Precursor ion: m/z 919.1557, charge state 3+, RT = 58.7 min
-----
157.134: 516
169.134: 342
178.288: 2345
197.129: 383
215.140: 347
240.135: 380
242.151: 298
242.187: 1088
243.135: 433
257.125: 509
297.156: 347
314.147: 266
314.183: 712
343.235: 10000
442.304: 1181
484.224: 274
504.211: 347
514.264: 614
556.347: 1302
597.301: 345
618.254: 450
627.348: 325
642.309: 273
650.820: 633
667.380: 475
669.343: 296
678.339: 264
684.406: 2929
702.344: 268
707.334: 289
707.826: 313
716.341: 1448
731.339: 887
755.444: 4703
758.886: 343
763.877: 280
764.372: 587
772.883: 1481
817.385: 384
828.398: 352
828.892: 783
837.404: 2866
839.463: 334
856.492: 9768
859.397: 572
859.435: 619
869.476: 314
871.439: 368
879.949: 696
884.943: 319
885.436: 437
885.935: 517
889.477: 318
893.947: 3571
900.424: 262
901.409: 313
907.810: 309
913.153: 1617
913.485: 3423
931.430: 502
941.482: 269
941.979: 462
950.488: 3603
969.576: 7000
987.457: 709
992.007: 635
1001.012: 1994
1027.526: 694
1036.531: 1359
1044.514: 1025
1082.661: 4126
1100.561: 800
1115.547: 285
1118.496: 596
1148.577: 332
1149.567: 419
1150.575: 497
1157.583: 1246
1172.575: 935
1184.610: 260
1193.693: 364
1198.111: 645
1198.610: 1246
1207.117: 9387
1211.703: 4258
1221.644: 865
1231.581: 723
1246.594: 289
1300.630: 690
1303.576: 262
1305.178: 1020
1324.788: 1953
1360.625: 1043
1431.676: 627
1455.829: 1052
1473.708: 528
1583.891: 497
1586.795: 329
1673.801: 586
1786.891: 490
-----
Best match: GQKPGEGYNIQQMLEILTAQNVPVK (prob. 99%)
Modified residues: none
Formula: C121H199N33O38S
Monoisotopic mass: 2754.4375 Da
Explained intensity: 86%
Bonds covered: 18 of 24
Precursor neutral mass: 2754.445 Da
Order taken from the database: G1-K3, P4-E6, G7-Y8, P23-V24
Fragment ions:
mz,ion
169.134,int VP-CO
197.129,int VP
215.140,int LT
242.151,int IQ
243.135,int LE
257.125,int QQ
297.156,b3-NH3
314.147,int AQN
314.183,b3
343.235,y3
442.304,y4
504.211,int PGEGY
556.347,y5
597.301,b6
618.254,int PGEGYN
642.309,b12-NH3²⁺
650.820,b12²⁺
667.380,y6-NH3
684.406,y6
707.334,b13-H2O²⁺
707.826,b13-NH3²⁺
716.341,b13²⁺
755.444,y7
763.877,b14-H2O²⁺
764.372,b14-NH3²⁺
772.883,b14²⁺
817.385,b8
828.398,b15-H2O²⁺
828.892,b15-NH3²⁺
837.404,b15²⁺
839.463,y8-NH3
856.492,y8
884.943,b16-H2O²⁺
885.436,b16-NH3²⁺
885.935,b16-NH3²⁺ isotope
893.947,b16²⁺
913.153,precursor-H2O³⁺
913.485,precursor-NH3³⁺
931.430,b9
941.482,b17-H2O²⁺
941.979,b17-NH3²⁺
950.488,b17²⁺
969.576,y9
992.007,b18-H2O²⁺
1001.012,b18²⁺
1027.526,b19-H2O²⁺
1036.531,b19²⁺
1044.514,b10
1082.661,y10
1100.561,b20²⁺
1148.577,b21-H2O²⁺
1157.583,b21²⁺
1172.575,b11
1193.693,y11-H2O
1198.111,b22-H2O²⁺
1198.610,b22-NH3²⁺
1207.117,b22²⁺
1211.703,y11
1221.644,y22²⁺
1300.630,b12
1305.178,b24²⁺
1324.788,y12
1431.676,b13
1455.829,y13
1583.891,y14
1673.801,b15
1786.891,b16

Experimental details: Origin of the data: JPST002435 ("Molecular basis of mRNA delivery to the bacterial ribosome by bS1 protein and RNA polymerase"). Sample: Escherichia coli. Recorded for this sample: fraction: peptide SEC fraction 6. Protein digestion was performed with trypsin. Fragment spectra were generated by HCD and measured on Orbitrap Fusion Lumos.